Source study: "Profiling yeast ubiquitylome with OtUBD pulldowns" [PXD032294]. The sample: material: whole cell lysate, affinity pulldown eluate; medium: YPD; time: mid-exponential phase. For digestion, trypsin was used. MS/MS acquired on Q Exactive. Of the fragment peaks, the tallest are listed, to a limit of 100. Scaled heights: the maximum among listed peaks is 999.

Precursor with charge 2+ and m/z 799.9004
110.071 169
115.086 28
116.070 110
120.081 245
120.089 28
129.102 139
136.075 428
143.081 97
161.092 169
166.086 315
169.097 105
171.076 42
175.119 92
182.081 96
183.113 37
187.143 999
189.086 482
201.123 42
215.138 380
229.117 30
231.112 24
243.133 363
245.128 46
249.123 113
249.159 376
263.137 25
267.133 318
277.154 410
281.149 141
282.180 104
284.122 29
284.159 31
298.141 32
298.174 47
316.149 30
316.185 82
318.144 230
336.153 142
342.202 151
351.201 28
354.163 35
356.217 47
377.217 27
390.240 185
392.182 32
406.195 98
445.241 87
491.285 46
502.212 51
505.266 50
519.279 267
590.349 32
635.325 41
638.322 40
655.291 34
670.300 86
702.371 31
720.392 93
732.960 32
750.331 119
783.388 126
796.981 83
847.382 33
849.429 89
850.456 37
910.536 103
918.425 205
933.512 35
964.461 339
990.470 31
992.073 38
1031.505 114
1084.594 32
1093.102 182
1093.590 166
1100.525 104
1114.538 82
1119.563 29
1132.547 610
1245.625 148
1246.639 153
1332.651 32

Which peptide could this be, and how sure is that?
TITFKEEDPAISTF
Match confidence: 99%

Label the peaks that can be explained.
F immonium (120.081), y1+ (166.086), a2+ (187.143), b2+ (215.138), y2-H2O+ (249.123), y2+ (267.133), PAI internal (282.180), DPA internal (284.122), b3-H2O+ (298.174), b3+ (316.185), y3-H2O+ (336.153), y3+ (354.163), TFK internal (377.217), b4-H2O+ (445.241), KEED internal (502.212), b6-H2O+ (702.371), b6+ (720.392), b7+ (849.429), b8+ (964.461), b10-H2O+ (1114.538), b10+ (1132.547), b11+ (1245.625), b11+ isotope (1246.639), b12+ (1332.651)

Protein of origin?
Ceramide-binding protein SVF1 (SVF1, Q05515), residues 250 to 263.

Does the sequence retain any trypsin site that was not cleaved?
Yes; the enzyme missed 1, after K5.

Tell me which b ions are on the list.
b2, b3, b6, b7, b8, b10, b11 and b12.

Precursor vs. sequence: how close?
theoretical_mz=799.9011; error=-0.8 ppm.